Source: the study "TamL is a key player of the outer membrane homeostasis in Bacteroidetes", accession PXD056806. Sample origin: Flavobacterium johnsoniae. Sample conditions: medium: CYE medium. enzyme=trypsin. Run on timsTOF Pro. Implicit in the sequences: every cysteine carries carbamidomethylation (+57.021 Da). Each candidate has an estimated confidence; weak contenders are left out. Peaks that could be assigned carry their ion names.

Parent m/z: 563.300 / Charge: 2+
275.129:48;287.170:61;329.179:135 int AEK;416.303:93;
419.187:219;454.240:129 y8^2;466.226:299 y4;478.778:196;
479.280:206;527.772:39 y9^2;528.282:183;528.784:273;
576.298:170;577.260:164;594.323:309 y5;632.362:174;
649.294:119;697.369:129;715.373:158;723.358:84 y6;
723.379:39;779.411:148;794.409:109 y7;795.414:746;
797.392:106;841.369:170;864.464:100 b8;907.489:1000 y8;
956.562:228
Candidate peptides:
#1 AFIAEKGFDK (very high)
Modifications: none
Explained intensity: 38%
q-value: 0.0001
Neutral mass: 1124.585 Da